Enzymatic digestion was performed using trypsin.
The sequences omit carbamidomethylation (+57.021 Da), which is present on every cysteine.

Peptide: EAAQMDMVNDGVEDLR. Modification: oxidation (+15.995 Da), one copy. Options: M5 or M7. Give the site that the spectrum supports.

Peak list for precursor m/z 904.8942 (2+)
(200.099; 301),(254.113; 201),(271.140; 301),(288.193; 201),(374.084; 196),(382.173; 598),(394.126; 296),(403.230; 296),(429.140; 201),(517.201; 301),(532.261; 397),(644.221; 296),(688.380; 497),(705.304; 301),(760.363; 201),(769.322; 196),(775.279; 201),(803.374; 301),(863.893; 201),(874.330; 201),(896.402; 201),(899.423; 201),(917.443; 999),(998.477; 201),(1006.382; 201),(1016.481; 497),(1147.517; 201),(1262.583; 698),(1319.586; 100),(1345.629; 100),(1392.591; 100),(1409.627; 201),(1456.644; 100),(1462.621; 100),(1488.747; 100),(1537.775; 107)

A fit to y10+ at 1147.517 and y11+ at 1262.583 is obtained with M5 and not with M7. Position of the modification: M5. Written out: EAAQM[Oxidation]DMVNDGVEDLR.

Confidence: near certain, 99%
Assigned peaks:
- 200.099: internal-AQ
- 254.113: b3-H2O+
- 271.140: internal-AAQ
- 288.193: y2+
- 382.173: b4-H2O+
- 403.230: y3+
- 532.261: y4+
- 644.221: b6-H2O+
- 688.380: y6+
- 705.304: y12++
- 769.322: y13++
- 775.279: b7-H2O+
- 803.374: y7+
- 874.330: b8-H2O+
- 896.402: prec-NH3++
- 899.423: y8-H2O+
- 917.443: y8+
- 998.477: y9-H2O+
- 1006.382: b9+
- 1016.481: y9+
- 1147.517: y10+
- 1262.583: y11+
- 1392.591: y12-NH3+
- 1409.627: y12+